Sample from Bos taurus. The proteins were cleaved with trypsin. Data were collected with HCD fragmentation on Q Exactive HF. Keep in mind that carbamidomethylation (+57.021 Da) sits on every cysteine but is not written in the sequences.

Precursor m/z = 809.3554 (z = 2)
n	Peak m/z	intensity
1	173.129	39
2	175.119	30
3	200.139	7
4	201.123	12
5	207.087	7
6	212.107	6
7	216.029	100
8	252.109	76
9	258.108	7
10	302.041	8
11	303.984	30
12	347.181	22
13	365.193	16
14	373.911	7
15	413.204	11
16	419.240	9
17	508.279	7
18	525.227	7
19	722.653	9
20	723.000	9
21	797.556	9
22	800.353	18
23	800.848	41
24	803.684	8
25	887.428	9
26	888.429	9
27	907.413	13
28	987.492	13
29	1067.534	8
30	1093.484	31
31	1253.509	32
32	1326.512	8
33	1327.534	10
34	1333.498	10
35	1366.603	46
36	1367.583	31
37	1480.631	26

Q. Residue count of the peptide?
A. Peptide length = 13 residues.

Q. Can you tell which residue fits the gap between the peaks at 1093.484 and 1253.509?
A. A residue mass of 160.031, that of cysteine (C) with carbamidomethylation, matches the observed gap of 160.025.

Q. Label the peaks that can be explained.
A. 175.119 [y1], 252.109 [b2], 347.181 [b3-H2O], 365.193 [b3], 419.240 [y3], 525.227 [b4], 800.353 [parent-H2O^2], 800.848 [parent-NH3^2], 907.413 [y7], 1093.484 [y9], 1253.509 [y10], 1366.603 [y11], 1480.631 [y12]

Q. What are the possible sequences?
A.
* HNLCGETEEEMIR (99%)

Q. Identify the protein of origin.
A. Glutathione S-transferase Mu 1 (GSTM1, Q9N0V4), residues 84 to 96 (shared; other genes: 2).